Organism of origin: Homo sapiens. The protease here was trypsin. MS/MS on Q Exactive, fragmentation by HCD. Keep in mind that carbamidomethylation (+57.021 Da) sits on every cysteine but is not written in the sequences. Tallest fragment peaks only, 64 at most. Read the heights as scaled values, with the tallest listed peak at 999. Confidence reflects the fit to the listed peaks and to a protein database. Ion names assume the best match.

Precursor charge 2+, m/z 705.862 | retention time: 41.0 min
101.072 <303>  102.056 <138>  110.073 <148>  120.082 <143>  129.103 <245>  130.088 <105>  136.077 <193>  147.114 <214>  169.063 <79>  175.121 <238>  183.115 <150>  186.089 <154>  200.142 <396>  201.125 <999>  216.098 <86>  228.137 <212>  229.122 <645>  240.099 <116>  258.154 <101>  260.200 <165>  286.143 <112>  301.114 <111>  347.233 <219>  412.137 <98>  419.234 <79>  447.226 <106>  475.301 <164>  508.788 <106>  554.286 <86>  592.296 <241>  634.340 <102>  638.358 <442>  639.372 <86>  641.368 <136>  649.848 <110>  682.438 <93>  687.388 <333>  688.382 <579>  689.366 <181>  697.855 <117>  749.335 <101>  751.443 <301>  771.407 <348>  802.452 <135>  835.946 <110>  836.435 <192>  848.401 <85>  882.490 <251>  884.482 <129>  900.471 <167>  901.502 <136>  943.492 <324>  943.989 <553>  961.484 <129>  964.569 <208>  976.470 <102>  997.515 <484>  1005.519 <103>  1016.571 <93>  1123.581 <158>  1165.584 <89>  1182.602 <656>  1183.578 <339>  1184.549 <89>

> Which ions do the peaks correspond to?
101.07 = immonium Q, 102.06 = immonium E, 129.10 = y1-H2O, 130.09 = y1-NH3, 136.08 = immonium Y, 147.11 = y1, 201.13 = a2, 229.12 = b2, 260.20 = y2, 286.14 = b3, 347.23 = y3, 554.29 = y9-H2O^2+, 638.36 = y5, 751.44 = y6, 882.49 = y7, 997.52 = y8, 1182.60 = y10

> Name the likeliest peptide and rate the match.
VEGQDMLYQSLK 0.99